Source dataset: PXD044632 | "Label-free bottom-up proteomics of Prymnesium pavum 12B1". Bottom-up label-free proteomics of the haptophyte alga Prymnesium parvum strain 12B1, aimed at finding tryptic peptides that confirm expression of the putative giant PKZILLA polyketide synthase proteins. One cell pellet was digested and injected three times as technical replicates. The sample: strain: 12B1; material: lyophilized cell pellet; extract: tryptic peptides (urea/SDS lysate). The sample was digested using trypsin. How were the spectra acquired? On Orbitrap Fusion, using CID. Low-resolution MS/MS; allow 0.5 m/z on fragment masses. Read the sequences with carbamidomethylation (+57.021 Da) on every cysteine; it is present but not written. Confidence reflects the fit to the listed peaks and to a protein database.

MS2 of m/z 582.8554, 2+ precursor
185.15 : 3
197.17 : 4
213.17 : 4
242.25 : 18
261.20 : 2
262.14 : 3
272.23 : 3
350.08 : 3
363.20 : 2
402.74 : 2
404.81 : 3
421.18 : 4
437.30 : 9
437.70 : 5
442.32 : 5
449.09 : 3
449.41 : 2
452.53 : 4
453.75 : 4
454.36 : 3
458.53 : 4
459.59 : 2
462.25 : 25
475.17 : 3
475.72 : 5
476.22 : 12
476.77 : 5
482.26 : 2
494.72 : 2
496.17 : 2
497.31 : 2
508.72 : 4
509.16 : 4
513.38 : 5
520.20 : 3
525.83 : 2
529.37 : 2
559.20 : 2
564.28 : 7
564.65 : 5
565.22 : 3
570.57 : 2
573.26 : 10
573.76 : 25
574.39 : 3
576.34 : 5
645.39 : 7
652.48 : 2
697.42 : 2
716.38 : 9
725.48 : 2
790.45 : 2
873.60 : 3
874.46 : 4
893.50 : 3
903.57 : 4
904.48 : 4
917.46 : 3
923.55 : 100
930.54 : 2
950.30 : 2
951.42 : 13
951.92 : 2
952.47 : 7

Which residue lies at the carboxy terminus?
R, that is, arginine.

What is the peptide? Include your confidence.
LKPEIAAGLPR (0.99)

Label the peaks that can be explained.
272.23 [y2+]; 442.32 [y4+]; 513.38 [y5+]; 697.42 [y7+]; 923.55 [y9+]; 462.25 [y9++]; 242.25 [b2+]; 652.48 [b6+]; 893.50 [b9+]; 564.28 [b5-NH3+]; 573.76 [precursor-H2O++]